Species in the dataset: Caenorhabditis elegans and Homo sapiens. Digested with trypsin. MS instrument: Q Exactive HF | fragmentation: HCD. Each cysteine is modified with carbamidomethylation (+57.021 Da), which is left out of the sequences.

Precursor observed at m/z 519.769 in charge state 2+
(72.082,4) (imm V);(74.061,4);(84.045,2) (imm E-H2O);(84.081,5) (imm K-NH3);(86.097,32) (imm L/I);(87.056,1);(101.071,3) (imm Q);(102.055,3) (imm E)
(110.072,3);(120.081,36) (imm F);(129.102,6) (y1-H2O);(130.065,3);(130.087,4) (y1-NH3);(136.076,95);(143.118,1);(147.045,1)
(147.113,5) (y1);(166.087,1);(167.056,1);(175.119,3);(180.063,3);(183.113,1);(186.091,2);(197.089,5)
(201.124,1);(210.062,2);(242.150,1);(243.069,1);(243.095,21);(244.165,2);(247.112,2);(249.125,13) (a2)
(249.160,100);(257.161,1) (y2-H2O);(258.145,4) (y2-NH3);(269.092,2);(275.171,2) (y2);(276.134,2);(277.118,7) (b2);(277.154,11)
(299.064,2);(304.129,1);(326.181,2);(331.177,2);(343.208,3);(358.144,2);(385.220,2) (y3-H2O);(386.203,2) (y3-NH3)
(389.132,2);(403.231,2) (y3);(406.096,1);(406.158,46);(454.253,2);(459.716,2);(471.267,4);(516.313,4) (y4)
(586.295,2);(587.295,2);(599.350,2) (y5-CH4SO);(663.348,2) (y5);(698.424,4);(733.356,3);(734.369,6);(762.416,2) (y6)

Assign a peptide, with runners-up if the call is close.
1. FEVM[+15.9949]LQQK, high, 99%

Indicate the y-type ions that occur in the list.
y1, y2, y3, y4, y5 and y6.

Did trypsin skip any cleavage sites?
Zero missed sites.

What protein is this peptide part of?
Large ribosomal subunit protein mL64 (CELE_K07A1.10, P90915, Caenorhabditis elegans), residues 171 to 178.

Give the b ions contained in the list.
b2.